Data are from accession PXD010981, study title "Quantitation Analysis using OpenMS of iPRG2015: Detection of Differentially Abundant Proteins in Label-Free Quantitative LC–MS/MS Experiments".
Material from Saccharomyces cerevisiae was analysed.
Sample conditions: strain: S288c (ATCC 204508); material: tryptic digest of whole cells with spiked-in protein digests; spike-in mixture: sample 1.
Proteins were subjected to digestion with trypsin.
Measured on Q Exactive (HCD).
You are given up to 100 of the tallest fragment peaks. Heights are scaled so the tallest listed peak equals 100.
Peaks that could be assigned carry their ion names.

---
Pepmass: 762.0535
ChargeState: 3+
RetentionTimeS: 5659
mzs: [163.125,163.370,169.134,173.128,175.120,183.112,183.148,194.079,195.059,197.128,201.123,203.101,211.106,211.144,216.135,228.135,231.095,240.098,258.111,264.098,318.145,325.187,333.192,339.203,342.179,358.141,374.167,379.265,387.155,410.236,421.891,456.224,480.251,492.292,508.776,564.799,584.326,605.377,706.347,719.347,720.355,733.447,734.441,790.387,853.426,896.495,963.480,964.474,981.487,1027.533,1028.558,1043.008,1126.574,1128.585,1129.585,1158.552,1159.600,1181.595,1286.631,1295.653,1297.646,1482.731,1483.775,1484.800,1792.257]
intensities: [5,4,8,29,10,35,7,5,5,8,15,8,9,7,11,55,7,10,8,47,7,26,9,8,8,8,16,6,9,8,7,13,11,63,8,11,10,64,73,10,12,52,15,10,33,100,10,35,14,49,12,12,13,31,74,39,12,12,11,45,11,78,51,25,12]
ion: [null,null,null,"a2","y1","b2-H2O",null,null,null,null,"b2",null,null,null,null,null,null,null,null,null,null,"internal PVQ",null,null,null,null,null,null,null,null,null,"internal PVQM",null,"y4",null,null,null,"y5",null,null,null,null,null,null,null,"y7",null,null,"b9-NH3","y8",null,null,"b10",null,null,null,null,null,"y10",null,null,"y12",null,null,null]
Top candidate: VTEQESKPVQMMYQIGLFR
Confidence in the match: 99%
Calculated monoisotopic mass: 2283.1392 Da
Precursor error: -0.2 ppm
Explained intensity: 36%
Bonds covered: 9 of 18
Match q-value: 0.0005
Protein's organism: Gallus gallus
Order not fixed by the main ion series: V1-T2, E3-K7, P8-V9, Y13-Q14, G16-F18